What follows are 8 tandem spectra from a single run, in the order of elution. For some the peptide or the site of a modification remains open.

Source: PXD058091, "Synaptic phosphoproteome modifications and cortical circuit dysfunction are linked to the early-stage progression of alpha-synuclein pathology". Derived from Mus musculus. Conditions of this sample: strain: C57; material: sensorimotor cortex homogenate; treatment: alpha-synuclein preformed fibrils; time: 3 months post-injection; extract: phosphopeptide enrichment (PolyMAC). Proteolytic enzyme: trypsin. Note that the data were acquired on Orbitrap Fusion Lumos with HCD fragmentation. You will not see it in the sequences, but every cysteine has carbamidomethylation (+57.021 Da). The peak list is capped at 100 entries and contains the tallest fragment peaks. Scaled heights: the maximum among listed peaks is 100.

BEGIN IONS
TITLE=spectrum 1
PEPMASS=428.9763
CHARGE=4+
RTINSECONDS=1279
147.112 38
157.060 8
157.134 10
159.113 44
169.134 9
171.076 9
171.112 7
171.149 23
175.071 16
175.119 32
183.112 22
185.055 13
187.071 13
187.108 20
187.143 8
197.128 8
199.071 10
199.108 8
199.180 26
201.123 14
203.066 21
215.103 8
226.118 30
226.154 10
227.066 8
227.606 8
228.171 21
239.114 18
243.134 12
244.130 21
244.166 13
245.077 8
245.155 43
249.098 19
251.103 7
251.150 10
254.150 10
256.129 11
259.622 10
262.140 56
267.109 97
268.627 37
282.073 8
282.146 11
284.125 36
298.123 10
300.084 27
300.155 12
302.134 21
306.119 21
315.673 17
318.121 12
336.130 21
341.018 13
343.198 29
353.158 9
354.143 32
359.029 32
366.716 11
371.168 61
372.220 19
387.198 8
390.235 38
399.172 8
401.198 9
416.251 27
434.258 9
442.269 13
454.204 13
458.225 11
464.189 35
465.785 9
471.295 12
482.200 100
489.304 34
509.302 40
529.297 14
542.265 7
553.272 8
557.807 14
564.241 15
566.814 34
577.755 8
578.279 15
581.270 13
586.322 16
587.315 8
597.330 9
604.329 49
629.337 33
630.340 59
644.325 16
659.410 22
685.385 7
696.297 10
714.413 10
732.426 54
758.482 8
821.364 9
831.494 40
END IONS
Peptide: HESQVDSVVKDVKDK - 99%
Fragment ions: 147.112 y1, 262.140 y2, 390.235 y3, 489.304 y4, 245.155 y4++, 604.329 y5, 732.426 y6, 366.716 y6++, 831.494 y7, 416.251 y7++, 465.785 y8++, 509.302 y9++, 566.814 y10++, 267.109 b2, 354.143 b3, 482.200 b4, 581.270 b5, 696.297 b6, 244.130 y2-H2O, 372.220 y3-H2O, 187.108 y3-NH3++, 471.295 y4-H2O, 586.322 y5-H2O, 714.413 y6-H2O, 557.807 y10-H2O++, 249.098 b2-H2O, 336.130 b3-H2O, 464.189 b4-H2O, 564.241 b5-NH3, 239.114 a2, 454.204 a4, 553.272 a5, 175.071 int(DS-CO), 185.055 int(DS-H2O), 203.066 int(DS), 215.103 int(VD), 228.171 int(VK), 284.125 int(VDS-H2O), 302.134 int(VDS), 343.198 int(VKD), 442.269 int(VVKD), 458.225 int(DVKD)

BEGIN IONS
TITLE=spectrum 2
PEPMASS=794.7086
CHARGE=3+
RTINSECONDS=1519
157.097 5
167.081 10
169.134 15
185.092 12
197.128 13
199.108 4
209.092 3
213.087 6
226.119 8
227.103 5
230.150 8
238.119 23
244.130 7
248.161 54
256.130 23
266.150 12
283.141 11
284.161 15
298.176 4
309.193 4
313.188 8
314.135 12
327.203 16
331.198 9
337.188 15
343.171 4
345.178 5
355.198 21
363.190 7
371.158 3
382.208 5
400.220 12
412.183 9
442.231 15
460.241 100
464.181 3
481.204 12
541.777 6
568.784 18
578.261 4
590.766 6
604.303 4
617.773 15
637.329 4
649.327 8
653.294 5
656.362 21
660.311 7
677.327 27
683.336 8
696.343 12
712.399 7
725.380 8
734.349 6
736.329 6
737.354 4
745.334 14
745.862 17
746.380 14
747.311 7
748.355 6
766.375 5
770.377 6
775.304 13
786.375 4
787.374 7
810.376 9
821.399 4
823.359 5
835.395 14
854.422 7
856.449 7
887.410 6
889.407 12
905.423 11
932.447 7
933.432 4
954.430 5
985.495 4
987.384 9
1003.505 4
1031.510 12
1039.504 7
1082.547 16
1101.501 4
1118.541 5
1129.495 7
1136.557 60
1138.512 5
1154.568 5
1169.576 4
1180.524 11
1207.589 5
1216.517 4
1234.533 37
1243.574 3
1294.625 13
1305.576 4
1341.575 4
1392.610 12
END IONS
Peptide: DKTESVTSGPLSPEGSPSKS[Phospho]PSK - 85%; DKTESVTSGPLSPEGSPSKSPS[Phospho]K - 10%
The fragments leave the site open.
Fragment ions for the leading candidate: 331.198 y3, 810.376 y7, 954.430 y9, 1180.524 y11, 590.766 y11++, 244.130 b2, 345.178 b3, 905.423 b9, 835.395 b17++, 313.188 y3-H2O, 157.097 y3-H2O++, 400.220 y4-H3PO4, 712.399 y7-H3PO4, 856.449 y9-H3PO4, 985.495 y10-H3PO4, 1082.547 y11-H3PO4, 541.777 y11-H3PO4++, 1169.576 y12-H3PO4, 226.119 b2-H2O, 227.103 b2-NH3, 887.410 b9-H2O, 734.349 b15-H2O++

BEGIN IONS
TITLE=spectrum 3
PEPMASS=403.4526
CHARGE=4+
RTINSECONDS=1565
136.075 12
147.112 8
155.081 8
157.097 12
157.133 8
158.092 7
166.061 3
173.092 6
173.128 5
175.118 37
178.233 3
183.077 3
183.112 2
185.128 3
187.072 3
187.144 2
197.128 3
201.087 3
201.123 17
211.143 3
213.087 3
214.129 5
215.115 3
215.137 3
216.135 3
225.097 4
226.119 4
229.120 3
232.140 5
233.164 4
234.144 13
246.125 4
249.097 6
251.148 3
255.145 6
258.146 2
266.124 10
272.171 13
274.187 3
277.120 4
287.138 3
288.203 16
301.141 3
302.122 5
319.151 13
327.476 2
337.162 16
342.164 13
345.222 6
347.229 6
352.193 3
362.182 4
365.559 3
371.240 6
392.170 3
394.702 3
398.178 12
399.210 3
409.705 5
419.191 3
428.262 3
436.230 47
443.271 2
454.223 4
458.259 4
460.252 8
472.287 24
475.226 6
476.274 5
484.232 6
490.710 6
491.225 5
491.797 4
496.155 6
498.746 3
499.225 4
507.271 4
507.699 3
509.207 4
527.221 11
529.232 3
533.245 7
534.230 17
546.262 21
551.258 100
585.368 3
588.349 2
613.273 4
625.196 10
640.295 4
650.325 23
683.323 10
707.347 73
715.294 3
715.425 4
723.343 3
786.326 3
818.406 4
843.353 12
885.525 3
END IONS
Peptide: ALIFVSHGAGEHCGR - 90%
Fragment ions: 175.118 y1, 232.140 y2, 392.170 y3, 529.232 y4, 715.294 y6, 786.326 y7, 843.353 y8, 490.710 y9++, 327.476 y9+++, 534.230 y10++, 185.128 b2, 158.092 y1-NH3, 214.129 y2-H2O, 215.115 y2-NH3, 157.133 a2
Likely also present: HQAFEAELHANADR (4+), giving 266.124 b2, 337.162 b3, 475.226 y4, 484.232 b4, 546.262 y5, 613.273 b5, 683.323 y6

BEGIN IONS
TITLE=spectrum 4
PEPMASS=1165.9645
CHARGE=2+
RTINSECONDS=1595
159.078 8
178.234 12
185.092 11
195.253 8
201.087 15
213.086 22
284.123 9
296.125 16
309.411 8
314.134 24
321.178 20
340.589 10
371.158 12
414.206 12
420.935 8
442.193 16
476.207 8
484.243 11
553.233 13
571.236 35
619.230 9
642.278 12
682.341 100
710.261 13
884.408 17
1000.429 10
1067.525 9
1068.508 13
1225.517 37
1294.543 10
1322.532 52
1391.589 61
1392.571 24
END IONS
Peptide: EAAPDTGAEPS[Phospho]PEDSDPTYSSK - 90%
Fragment ions: 321.178 y3, 484.243 y4, 682.341 y6, 884.408 y8, 1225.517 y11, 201.087 b2, 642.278 b7, 1294.543 y12-H3PO4, 1391.589 y13-H3PO4, 159.078 int(TG), 185.092 int(PD-CO), 213.086 int(PD), 284.123 int(APD), 296.125 int(PDT-H2O), 314.134 int(PDT), 371.158 int(PDTG), 442.193 int(PDTGA), 571.236 int(PDTGAE)

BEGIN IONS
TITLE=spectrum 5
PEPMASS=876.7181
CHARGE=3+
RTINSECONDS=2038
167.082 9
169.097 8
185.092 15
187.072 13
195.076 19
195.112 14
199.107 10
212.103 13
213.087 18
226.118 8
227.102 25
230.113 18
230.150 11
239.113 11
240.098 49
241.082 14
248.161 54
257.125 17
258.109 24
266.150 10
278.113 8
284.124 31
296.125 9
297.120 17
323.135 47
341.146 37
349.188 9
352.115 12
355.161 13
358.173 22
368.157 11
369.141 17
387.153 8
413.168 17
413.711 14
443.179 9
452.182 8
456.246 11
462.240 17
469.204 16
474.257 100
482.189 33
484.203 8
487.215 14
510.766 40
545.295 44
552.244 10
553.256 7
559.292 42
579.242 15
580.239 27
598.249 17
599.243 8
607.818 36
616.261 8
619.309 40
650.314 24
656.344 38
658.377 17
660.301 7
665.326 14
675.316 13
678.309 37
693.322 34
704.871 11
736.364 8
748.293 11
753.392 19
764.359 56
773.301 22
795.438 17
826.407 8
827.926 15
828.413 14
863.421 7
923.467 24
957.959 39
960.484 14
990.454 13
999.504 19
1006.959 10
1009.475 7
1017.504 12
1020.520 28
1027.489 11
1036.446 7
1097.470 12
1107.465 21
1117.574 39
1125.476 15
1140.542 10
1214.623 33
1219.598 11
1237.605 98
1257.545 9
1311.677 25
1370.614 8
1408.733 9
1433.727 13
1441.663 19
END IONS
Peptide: ETQQEPGEES[Phospho]PVPSEEHLAPETK - 90%
Fragment ions: 248.161 y2, 474.257 y4, 545.295 y5, 658.377 y6, 795.438 y7, 1237.605 y11, 619.309 y11++, 1433.727 y13, 487.215 b4, 616.261 b5, 230.150 y2-H2O, 456.246 y4-H2O, 1219.598 y11-H2O, 957.959 y18-H3PO4++, 213.087 b2-H2O, 341.146 b3-H2O, 469.204 b4-H2O, 598.249 b5-H2O, 284.124 int(EPG), 355.161 int(QEP), 358.173 int(TQQ), 413.168 int(EPGE), 443.179 int(PSEE), 580.239 int(PSEEH), 693.322 int(PSEEHL)

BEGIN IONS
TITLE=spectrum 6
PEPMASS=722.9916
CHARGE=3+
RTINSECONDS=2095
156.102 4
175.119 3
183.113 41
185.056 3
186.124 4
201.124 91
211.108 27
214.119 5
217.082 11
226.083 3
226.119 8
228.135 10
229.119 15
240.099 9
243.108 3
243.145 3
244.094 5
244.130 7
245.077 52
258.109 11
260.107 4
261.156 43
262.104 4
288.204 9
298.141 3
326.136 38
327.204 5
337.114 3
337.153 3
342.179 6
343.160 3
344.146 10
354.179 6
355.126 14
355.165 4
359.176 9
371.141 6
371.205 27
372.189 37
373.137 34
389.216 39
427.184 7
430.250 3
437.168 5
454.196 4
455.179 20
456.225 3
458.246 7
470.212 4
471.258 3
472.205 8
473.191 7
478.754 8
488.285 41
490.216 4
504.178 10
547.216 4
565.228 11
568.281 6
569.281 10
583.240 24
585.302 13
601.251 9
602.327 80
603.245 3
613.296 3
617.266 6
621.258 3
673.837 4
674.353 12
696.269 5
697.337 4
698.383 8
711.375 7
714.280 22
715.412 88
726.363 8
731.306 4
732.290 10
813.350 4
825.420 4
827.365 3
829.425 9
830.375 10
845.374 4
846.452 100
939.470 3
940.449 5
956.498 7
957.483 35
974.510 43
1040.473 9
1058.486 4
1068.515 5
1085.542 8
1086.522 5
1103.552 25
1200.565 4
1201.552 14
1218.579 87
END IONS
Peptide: SSSDTST[Phospho]PEELKVHEGDLR - 30%; SSSDTS[Phospho]TPEELKVHEGDLR - 25%; S[Phospho]SSDTSTPEELKVHEGDLR - 15%; SSSDT[Phospho]STPEELKVHEGDLR - 10%
The fragments leave the site open.
Fragment ions for the leading candidate: 175.119 y1, 288.204 y2, 726.363 y6, 825.420 y7, 711.375 y12++, 1040.473 y18++, 262.104 b3, 355.165 y6-NH3++, 244.094 b3-H2O
Likely also present: EVDEQMLNVQNK (2+), giving 229.119 b2, 261.156 y2, 344.146 b3, 389.216 y3, 473.191 b4, 488.285 y4, 601.251 b5, 602.327 y5, 715.412 y6, 732.290 b6, 845.374 b7, 846.452 y7, 974.510 y8, 1058.486 b9, 1103.552 y9, 1218.579 y10

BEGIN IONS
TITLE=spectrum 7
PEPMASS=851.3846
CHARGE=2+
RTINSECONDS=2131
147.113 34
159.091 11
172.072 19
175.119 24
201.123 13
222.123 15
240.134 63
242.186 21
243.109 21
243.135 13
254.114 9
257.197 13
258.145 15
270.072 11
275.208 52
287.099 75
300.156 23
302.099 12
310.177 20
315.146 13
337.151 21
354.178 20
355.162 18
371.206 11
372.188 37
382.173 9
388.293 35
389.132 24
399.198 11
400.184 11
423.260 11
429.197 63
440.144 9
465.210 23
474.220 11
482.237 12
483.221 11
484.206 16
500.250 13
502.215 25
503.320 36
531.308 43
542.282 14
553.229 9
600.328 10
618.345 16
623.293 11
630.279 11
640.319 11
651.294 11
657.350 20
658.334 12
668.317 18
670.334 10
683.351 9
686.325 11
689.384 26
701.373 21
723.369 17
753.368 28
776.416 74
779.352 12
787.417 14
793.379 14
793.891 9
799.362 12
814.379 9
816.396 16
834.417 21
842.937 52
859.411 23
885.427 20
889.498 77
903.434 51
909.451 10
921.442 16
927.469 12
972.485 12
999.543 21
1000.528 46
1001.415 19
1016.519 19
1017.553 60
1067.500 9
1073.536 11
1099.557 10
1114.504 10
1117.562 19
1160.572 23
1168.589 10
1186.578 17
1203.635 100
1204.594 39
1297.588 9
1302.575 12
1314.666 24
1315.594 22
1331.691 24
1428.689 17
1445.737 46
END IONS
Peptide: GNDLSTISDTS[Phospho]PMKR - 70%; GNDLSTISDT[Phospho]SPMKR - 25%; GNDLSTIS[Phospho]DTSPMKR - 5%
The fragments leave the site open.
Fragment ions for the leading candidate: 175.119 y1, 531.308 y4, 799.362 y6, 1001.415 y8, 1114.504 y9, 1302.575 y11, 172.072 b2, 287.099 b3, 400.184 b4, 600.328 y5-H3PO4, 701.373 y6-H3PO4, 816.396 y7-H3PO4, 903.434 y8-H3PO4, 1016.519 y9-H3PO4, 1117.562 y10-H3PO4, 1204.594 y11-H3PO4, 270.072 b3-NH3, 382.173 b4-H2O
Likely also present: EKNQWQLSADDLKK (2+), giving 147.113 y1, 258.145 b2, 275.208 y2, 372.188 b3, 388.293 y3, 500.250 b4, 503.320 y4, 618.345 y5, 686.325 b5, 689.384 y6, 776.416 y7, 889.498 y8, 927.469 b7, 1017.553 y9, 1203.635 y10, 1315.594 b11, 1331.691 y11, 1445.737 y12

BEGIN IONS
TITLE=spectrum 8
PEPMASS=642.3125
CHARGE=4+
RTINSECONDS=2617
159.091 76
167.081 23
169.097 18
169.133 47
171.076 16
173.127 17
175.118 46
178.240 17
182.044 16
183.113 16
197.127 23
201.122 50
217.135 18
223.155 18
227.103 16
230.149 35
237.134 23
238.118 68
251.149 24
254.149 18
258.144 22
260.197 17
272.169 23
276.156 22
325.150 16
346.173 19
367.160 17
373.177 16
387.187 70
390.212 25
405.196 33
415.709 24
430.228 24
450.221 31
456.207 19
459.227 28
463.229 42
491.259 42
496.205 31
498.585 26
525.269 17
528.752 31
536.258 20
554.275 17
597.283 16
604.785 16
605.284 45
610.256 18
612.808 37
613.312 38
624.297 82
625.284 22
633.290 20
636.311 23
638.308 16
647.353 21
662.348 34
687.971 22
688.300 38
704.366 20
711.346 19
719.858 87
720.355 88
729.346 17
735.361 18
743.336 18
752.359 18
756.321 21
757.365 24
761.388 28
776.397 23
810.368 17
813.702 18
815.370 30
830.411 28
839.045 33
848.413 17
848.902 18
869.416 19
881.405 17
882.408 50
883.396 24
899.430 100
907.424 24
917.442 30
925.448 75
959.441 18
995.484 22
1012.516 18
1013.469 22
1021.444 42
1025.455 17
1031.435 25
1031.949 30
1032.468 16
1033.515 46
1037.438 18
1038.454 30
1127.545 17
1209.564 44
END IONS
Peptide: KTPVKEPNSENVDISS[Phospho]GGGVTGWK - 75%; KTPVKEPNSENVDIS[Phospho]SGGGVTGWK - 15%
The fragments leave the site open.
Fragment ions for the leading candidate: 390.212 y3, 491.259 y4, 647.353 y6, 704.366 y7, 761.388 y8, 230.149 b2, 612.808 b11++, 662.348 b12++, 719.858 b13++, 776.397 b14++, 237.134 y4-H2O++, 830.411 y9-H3PO4, 415.709 y9-H3PO4++, 917.442 y10-H3PO4, 459.227 y10-H3PO4++, 711.346 b13-NH3++, 159.091 W immonium, 613.312 b11++ 13C, 720.355 b13++ 13C